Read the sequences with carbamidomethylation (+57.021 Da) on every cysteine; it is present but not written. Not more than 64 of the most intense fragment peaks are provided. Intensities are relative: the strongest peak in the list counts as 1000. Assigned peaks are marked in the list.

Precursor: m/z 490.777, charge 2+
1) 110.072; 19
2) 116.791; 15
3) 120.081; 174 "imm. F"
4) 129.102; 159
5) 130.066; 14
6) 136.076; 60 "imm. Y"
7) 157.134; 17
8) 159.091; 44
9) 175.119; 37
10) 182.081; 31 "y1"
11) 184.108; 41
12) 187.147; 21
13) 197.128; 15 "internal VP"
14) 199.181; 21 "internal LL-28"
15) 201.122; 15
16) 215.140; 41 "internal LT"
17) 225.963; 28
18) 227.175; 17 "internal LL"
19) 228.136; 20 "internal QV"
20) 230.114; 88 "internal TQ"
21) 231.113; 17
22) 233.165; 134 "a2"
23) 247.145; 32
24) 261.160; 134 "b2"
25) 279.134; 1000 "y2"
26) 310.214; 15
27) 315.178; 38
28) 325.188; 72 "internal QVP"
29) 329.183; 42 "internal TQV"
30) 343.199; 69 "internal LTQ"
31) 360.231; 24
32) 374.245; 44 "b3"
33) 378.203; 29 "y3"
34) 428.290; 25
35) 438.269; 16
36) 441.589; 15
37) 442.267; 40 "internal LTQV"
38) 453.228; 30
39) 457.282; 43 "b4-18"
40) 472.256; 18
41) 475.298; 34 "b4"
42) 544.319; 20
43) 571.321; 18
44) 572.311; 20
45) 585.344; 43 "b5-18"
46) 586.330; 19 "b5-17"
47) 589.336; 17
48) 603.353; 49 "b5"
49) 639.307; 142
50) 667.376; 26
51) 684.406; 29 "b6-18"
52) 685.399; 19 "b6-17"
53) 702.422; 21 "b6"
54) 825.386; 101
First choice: FLLTQVPY
Match probability: 99%
Modifications: none | Theoretical neutral mass: 979.5379 Da | Backbone bonds with an ion: 6 of 7 | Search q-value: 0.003 | Protein's organism: Scophthalmus maximus

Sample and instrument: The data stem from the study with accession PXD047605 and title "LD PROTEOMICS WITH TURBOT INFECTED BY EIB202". Biological source: Scophthalmus maximus. Liver homogenised in sucrose buffer, lipid droplets purified by ultracentrifugation and washing, proteins extracted; 4D label-free LC-MS/MS on Q Exactive HF. Sample conditions: material: liver lipid droplets; time: 48 hours post-injection; treatment: PBS injection (control). For digestion, trypsin was used. Recorded with HCD fragmentation (instrument: Q Exactive HF).